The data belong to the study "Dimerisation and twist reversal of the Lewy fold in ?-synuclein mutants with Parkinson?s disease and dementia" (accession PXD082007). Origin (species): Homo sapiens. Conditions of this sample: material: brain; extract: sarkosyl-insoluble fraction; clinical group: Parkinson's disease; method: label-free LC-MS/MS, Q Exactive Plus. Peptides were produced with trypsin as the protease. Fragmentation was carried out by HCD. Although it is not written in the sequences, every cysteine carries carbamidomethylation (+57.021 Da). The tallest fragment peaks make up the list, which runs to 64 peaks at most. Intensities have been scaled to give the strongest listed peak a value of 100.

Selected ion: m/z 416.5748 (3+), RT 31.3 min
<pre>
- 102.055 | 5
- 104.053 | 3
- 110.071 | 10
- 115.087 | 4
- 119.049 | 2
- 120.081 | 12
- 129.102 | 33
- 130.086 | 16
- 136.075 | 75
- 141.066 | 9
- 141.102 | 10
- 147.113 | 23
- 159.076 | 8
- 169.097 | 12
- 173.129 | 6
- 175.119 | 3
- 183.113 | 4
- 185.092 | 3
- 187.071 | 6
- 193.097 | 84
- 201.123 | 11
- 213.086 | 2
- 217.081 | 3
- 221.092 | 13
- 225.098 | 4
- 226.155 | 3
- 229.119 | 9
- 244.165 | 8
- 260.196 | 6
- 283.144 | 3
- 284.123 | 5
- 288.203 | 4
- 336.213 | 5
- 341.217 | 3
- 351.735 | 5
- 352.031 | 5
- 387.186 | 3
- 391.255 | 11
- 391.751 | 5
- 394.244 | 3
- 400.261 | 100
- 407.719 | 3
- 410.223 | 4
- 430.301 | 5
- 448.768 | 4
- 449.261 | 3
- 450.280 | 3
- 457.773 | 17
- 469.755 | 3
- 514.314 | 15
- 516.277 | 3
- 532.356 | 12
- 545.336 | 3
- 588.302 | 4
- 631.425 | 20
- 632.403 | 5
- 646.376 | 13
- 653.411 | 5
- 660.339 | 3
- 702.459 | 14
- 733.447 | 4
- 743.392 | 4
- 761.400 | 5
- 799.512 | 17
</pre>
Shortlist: {"GYLDPAVTRKK": "99%"}
Precursor error: -0.6 ppm
Intensity explained: 75%
Backbone bonds with an ion: 7 of 10
Source protein: Formin-like protein 2 (FMNL2, Q96PY5)
Protein positions: 85-95
Protein's organism: Homo sapiens
Neutral mass: 1246.703 Da
Order not fixed by the main ion series: G1-Y2, T8-K10
Fragment annotation:
<pre>
- 102.055 | 5 = unassigned
- 104.053 | 3 = unassigned
- 110.071 | 10 = unassigned
- 115.087 | 4 = unassigned
- 119.049 | 2 = unassigned
- 120.081 | 12 = unassigned
- 129.102 | 33 = y1-H2O
- 130.086 | 16 = y1-NH3
- 136.075 | 75 = immonium Y
- 141.066 | 9 = unassigned
- 141.102 | 10 = int(PA-CO)
- 147.113 | 23 = y1
- 159.076 | 8 = unassigned
- 169.097 | 12 = int(PA)
- 173.129 | 6 = int(VT-CO)
- 175.119 | 3 = unassigned
- 183.113 | 4 = int(VT-H2O)
- 185.092 | 3 = int(DP-CO)
- 187.071 | 6 = unassigned
- 193.097 | 84 = a2
- 201.123 | 11 = int(VT)
- 213.086 | 2 = int(DP)
- 217.081 | 3 = unassigned
- 221.092 | 13 = b2
- 225.098 | 4 = unassigned
- 226.155 | 3 = unassigned
- 229.119 | 9 = int(LD)
- 244.165 | 8 = unassigned
- 260.196 | 6 = unassigned
- 283.144 | 3 = unassigned
- 284.123 | 5 = int(DPA)
- 288.203 | 4 = unassigned
- 336.213 | 5 = unassigned
- 341.217 | 3 = unassigned
- 351.735 | 5 = y6 2+
- 352.031 | 5 = unassigned
- 387.186 | 3 = unassigned
- 391.255 | 11 = y7-H2O 2+
- 391.751 | 5 = y7-NH3 2+
- 394.244 | 3 = unassigned
- 400.261 | 100 = y7 2+
- 407.719 | 3 = unassigned
- 410.223 | 4 = unassigned
- 430.301 | 5 = unassigned
- 448.768 | 4 = y8-H2O 2+
- 449.261 | 3 = y8-NH3 2+
- 450.280 | 3 = unassigned
- 457.773 | 17 = y8 2+
- 469.755 | 3 = unassigned
- 514.314 | 15 = y9 2+
- 516.277 | 3 = unassigned
- 532.356 | 12 = y4
- 545.336 | 3 = unassigned
- 588.302 | 4 = unassigned
- 631.425 | 20 = y5
- 632.403 | 5 = unassigned
- 646.376 | 13 = unassigned
- 653.411 | 5 = int(PAVTRK)
- 660.339 | 3 = unassigned
- 702.459 | 14 = y6
- 733.447 | 4 = unassigned
- 743.392 | 4 = unassigned
- 761.400 | 5 = unassigned
- 799.512 | 17 = y7
</pre>